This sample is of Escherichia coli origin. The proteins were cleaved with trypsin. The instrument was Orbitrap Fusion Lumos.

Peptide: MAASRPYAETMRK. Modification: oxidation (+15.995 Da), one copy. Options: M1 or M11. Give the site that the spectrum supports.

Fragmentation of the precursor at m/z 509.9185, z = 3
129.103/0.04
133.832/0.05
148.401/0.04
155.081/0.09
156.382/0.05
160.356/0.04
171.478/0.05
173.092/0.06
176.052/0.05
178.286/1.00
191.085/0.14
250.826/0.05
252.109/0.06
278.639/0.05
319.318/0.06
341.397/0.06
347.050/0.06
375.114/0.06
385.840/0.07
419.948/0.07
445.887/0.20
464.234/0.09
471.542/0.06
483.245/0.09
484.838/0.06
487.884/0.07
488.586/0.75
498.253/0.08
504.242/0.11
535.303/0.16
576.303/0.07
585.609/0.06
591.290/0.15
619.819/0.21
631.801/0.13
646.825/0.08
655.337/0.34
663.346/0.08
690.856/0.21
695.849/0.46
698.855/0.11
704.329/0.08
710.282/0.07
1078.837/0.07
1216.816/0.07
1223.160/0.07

Ion(s) y10(2+) at 619.819, y11(2+) at 655.337 and y12(2+) at 690.856: match for M1, no match for M11. It sits on M1: M(+15.99)AASRPYAETMRK.

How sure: 99%
Labelled peaks: 535.303 y4 | 498.253 y8(2+) | 576.303 y9(2+) | 619.819 y10(2+) | 655.337 y11(2+) | 690.856 y12(2+) | 129.103 y1-18 | 646.825 y11-17(2+) | 155.081 b2-64 | 191.085 a2 | 488.586 prec-64(3+) | 504.242 prec-17(3+)